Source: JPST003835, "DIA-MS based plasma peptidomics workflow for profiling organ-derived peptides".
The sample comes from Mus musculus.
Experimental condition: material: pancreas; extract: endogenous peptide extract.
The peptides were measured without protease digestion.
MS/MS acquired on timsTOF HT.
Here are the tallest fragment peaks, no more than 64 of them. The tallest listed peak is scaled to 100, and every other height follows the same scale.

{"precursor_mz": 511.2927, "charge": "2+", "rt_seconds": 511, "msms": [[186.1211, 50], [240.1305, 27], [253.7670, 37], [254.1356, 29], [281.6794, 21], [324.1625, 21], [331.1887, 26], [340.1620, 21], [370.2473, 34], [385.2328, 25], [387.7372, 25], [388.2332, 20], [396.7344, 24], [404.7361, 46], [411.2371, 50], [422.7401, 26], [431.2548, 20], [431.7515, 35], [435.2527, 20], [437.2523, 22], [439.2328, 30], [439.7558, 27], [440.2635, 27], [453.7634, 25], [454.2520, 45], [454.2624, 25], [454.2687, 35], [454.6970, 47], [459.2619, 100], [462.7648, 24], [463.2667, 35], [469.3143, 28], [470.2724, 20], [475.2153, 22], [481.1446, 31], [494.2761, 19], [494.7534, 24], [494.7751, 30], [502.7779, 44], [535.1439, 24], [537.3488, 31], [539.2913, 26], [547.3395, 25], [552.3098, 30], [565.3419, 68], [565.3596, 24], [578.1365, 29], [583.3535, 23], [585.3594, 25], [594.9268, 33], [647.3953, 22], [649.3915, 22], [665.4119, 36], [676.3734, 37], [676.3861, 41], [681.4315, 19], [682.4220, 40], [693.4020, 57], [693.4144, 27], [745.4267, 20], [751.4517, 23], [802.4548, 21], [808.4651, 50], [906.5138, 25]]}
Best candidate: NVQKIVSHP
Posterior probability: 0.99
Elemental formula: C45H76N14O13
Precursor mass error: -0.8 ppm
Bond coverage: 7 of 8
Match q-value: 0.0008
Source protein: Chymotrypsin-like elastase family member 1 (Cela1, Q91X79)
Residues: 99-107
Species: Mus musculus
Measured neutral mass: 1020.571 Da
Matched peaks:
* 340.1620 = y3
* 439.2328 = y4
* 552.3098 = y5
* 808.4651 = y7
* 404.7361 = y7(2+)
* 454.2687 = y8(2+)
* 470.2724 = b4
* 583.3535 = b5
* 682.4220 = b6
* 385.2328 = b7(2+)
* 906.5138 = b8
* 453.7634 = b8(2+)
* 324.1625 = b3-18
* 565.3419 = b5-18
* 751.4517 = b7-18
* 186.1211 = a2
* 502.7779 = precursor-17(2+)
* 437.2523 = IVSH internal
* 469.3143 = VQKI internal
* 454.2624 = b8(2+) isotope